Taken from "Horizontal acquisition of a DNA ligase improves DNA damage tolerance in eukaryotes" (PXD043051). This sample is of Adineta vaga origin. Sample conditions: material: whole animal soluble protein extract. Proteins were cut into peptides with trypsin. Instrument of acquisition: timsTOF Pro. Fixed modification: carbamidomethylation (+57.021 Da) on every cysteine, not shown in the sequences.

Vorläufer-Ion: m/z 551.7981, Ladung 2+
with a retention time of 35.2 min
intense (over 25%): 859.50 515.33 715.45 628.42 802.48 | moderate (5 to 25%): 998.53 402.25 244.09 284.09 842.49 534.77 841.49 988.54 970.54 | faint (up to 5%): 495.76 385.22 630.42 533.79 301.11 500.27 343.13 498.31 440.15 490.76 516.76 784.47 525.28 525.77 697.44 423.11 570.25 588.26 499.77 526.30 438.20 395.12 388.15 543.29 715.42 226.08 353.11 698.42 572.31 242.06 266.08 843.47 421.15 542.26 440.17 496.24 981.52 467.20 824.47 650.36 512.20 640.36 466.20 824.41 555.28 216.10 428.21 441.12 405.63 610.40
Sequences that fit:
1. NEGSSIINVR(+14.02), probability 85%
Monoisotopic mass: 1101.5778 Da
Precursor mass error: +3.5 ppm
Share of listed intensity explained: 73%
Bond coverage: 7 of 9
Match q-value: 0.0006
Order taken from the database: N8-R10
Marked peaks: [(859.50, "y(8)"), (515.33, "y(4)"), (715.45, "y(6)"), (628.42, "y(5)"), (802.48, "y(7)"), (402.25, "y(3)"), (244.09, "b(2)"), (284.09, "b(3)-NH3"), (841.49, "y(8)-H2O"), (988.54, "y(9)"), (970.54, "y(9)-H2O"), (385.22, "y(3)-NH3"), (301.11, "b(3)"), (498.31, "y(4)-NH3"), (784.47, "y(7)-H2O"), (697.44, "y(6)-H2O"), (570.25, "b(6)-H2O"), (588.26, "b(6)"), (388.15, "b(4)"), (543.29, "p-NH3²⁺"), (226.08, "b(2)-H2O"), (698.42, "y(6)-NH3")]